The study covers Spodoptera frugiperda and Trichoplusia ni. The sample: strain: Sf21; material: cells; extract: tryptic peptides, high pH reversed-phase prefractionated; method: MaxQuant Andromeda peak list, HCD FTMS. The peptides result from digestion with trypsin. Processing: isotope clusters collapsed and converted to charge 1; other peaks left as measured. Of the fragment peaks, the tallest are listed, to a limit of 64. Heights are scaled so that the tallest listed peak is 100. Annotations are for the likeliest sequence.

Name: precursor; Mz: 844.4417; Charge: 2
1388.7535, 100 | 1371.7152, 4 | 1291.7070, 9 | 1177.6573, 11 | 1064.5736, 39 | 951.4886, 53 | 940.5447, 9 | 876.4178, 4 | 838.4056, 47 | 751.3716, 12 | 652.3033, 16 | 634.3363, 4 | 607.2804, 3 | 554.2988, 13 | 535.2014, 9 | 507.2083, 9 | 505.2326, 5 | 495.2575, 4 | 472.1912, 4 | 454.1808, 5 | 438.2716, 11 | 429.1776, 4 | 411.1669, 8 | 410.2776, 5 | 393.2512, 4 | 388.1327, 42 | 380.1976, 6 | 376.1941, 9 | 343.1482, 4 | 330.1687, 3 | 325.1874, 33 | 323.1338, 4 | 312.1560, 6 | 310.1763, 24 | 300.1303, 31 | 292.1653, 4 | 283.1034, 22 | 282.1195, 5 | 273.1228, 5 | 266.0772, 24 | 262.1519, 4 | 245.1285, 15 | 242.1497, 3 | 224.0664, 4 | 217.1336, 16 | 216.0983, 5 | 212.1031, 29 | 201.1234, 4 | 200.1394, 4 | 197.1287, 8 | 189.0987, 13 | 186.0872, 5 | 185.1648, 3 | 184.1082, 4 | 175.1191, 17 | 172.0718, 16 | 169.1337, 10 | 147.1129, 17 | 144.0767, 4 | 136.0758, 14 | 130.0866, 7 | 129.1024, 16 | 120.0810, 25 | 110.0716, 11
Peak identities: y1 +R at 175.1191, y2 +S at 262.1519, y3 +N at 376.1941, y4 +E at 505.2326, y5 +F at 652.3033, y6 +V at 751.3716, y7 +S at 838.4056, y8 +L at 951.4886, y9 +L at 1064.5736, y10 +L at 1177.6573, y11 +N at 1291.7070, y12 +P at 1388.7535, b2 +NG at 172.0718, b3 +Q at 300.1303, y12-NH3 at 1371.7152, b3-H2O at 282.1195, b3-NH3 at 283.1034, b6-NH3 at 607.2804, a2 at 144.0767, int(PN-CO) at 184.1082, int(GQ) at 186.0872, int(LS) at 201.1234, int(PN) at 212.1031, int(PNL) at 325.1874, int(PNLL) at 438.2716, F immonium at 120.0810
Hits: {"NGQPNLLLSVFENSR": "99%"}
Calculated monoisotopic mass: 1686.8689 Da | Matched intensity: 60% | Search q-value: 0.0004 | Stretches of unproven order: N1-G2